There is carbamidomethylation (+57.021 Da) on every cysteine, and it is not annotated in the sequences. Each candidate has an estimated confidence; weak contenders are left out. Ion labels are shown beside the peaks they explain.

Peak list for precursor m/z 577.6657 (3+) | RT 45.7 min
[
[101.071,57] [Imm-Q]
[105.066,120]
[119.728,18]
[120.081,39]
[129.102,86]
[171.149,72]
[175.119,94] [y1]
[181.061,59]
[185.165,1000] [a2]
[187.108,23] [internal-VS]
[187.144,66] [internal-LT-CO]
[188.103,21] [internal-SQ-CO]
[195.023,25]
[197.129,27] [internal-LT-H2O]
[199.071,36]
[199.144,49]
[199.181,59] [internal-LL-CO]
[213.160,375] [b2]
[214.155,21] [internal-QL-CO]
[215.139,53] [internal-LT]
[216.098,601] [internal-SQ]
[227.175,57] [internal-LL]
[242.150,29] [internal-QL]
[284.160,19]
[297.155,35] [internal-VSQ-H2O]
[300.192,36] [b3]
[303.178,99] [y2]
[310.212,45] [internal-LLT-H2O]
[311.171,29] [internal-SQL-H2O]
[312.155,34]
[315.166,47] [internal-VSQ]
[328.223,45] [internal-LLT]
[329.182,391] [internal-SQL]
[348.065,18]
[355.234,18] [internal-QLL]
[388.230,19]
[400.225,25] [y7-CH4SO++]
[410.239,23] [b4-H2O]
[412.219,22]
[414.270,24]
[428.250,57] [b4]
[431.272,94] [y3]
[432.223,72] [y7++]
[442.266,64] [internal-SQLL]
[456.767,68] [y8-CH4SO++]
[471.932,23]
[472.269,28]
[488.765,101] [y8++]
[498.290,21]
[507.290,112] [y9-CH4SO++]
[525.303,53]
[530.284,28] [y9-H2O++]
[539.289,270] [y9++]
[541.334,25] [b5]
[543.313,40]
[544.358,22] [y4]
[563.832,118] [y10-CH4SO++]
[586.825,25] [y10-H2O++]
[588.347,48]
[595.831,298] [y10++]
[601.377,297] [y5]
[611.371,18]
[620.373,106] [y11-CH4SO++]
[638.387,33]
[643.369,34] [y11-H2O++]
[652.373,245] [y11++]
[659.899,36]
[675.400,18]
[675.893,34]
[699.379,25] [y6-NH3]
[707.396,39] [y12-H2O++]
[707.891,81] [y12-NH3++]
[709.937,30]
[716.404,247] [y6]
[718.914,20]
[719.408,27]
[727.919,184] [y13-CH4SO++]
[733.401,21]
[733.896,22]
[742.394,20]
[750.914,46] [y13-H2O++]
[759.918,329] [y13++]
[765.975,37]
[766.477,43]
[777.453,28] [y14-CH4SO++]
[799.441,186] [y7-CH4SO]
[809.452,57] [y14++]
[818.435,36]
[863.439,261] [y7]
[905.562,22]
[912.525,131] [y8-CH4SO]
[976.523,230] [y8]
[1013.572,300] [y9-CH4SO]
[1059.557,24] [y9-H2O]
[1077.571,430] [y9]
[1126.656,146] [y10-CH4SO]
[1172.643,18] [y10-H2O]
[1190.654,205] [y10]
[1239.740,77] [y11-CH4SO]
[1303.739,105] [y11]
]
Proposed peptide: IVSQLLTLM(+15.99)DGLKQR
Confidence: secure
Could also be: n/a
Modifications: oxidation on M9
Calculated mass: 1729.9760 Da
Matched intensity: 87%
Bonds covered: 14 of 14
Taxon: Homo sapiens
Neutral mass: 1729.975 Da

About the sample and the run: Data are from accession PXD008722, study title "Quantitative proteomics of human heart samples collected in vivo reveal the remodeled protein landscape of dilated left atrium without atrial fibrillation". The sample was taken from Homo sapiens. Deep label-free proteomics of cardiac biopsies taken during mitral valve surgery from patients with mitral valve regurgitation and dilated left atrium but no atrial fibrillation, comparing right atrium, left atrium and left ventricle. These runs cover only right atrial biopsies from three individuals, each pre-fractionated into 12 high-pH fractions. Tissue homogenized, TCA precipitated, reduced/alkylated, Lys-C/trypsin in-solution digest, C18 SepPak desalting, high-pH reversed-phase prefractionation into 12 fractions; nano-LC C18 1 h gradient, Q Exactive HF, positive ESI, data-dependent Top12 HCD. Conditions of this sample: material: right atrium biopsy; clinical group: mitral valve regurgitation; fraction: 7. Protease: trypsin. The fragments were produced by HCD.